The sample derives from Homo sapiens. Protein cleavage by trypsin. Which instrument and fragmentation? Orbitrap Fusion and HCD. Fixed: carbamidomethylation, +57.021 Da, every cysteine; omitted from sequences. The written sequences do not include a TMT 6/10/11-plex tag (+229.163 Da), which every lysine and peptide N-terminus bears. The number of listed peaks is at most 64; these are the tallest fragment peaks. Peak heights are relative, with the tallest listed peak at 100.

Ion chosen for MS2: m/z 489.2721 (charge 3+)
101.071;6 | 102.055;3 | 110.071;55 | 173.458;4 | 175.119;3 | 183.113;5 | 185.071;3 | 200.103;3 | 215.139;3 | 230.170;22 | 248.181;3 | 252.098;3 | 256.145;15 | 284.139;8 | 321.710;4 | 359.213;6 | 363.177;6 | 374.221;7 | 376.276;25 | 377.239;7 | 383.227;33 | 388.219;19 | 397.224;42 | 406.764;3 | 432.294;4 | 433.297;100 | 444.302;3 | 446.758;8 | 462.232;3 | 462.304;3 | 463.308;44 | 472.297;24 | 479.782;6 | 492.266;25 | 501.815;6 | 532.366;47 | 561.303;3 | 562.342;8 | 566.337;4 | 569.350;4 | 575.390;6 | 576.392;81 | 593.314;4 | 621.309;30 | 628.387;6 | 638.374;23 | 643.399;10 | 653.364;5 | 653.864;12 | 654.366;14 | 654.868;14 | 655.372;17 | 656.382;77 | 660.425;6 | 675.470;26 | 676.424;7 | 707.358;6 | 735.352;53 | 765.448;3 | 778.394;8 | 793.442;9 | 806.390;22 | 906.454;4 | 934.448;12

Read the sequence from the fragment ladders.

Precursor: m/z 489.2721; charge: 3+; neutral mass: 1464.794 Da.

y ions in order from the C-terminus, measured from water plus a proton (19.018):
y1 376.276: +357.258 = K(+229.16)
y2 433.297: +57.021 = G
y3 532.366: +99.069 = V
y4 660.425: +128.059 = Q
MH+ exceeds the last y ion by 805.38, corresponding to a gap, left open

From the N-terminus, the b series, with one proton (1.007) as its origin:
b1 377.239: +376.232 = F with the terminal +229.16
b2 492.266: +115.027 = D
b3 621.309: +129.043 = E
b4 735.352: +114.043 = N
b5 806.390: +71.038 = A
b6 934.448: +128.058 = Q
Taking water and the last b ion from MH+ leaves 513.34 = a gap that fits K(+229.16) + R (order open)

The peptide that matches is FDENAQVGK, with a calculated mass of 1464.798 Da.

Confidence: very high
Labelled peaks:
101.071  imm Q
102.055  imm E
230.170  intact tag
376.276  y1
377.239  b1
433.297  y2
492.266  b2
532.366  y3
593.314  a3
621.309  b3
643.399  y4-NH3
660.425  y4
707.358  a4
735.352  b4
778.394  a5
806.390  b5
906.454  a6
934.448  b6
Probable second peptide in the scan: EIPSHVLSK, charge 3, m/z 489.97; its peaks: y2 463.308, b2 472.297, b3 569.350, y3 576.392, b4 656.382, b5 793.442